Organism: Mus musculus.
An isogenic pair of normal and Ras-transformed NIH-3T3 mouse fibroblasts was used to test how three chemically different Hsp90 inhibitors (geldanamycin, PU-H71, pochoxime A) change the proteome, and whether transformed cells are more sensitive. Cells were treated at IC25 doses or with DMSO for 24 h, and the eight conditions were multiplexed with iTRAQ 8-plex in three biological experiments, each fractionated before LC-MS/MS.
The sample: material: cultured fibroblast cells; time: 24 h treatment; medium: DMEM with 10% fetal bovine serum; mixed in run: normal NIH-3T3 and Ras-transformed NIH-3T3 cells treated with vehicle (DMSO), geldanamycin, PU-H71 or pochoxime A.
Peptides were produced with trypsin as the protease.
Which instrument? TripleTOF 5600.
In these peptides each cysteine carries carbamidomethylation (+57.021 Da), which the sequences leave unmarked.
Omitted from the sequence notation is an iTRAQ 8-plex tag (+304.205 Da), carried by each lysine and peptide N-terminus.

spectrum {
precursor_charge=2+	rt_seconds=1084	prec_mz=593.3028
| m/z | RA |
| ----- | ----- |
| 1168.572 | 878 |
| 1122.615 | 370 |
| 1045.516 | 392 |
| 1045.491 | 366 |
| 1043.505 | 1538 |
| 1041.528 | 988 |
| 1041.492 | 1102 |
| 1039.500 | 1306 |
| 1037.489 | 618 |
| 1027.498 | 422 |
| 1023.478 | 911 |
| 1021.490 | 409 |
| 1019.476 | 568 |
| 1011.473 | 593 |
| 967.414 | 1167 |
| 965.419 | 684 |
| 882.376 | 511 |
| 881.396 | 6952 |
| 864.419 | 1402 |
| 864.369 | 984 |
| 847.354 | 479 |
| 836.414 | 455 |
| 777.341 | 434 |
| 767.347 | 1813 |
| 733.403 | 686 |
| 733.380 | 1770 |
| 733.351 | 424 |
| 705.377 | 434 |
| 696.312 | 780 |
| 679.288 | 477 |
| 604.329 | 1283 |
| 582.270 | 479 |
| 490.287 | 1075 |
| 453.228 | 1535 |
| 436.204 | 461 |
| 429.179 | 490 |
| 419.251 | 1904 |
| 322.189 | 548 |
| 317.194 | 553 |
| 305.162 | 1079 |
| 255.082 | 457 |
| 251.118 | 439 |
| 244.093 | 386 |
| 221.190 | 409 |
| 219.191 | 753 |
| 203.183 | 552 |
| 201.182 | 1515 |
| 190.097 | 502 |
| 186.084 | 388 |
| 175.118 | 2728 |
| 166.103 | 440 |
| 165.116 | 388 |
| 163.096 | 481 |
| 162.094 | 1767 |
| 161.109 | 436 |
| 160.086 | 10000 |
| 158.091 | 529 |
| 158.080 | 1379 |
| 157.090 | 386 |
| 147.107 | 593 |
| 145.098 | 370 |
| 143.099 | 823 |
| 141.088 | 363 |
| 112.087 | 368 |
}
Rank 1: NANEMFR, almost certain
PTMs: only the fixed ones; Chemical formula: C43[13C]7H80N15[15N]O15S; Monoisotopic mass: 1184.5915 Da; Error: -0.4 ppm; Explained intensity: 29%; Bonds covered: 6 of 6; Observed mass: 1184.591 Da
Assigned peaks:
175.118 → y1
322.189 → y2
453.228 → y3
582.270 → y4
696.312 → y5
767.347 → y6
419.251 → b1
490.287 → b2
604.329 → b3
733.380 → b4
864.419 → b5
1011.473 → b6
158.091 → y1-NH3
305.162 → y2-NH3
436.204 → y3-NH3
679.288 → y5-NH3
705.377 → a4
112.087 → immonium R-NH3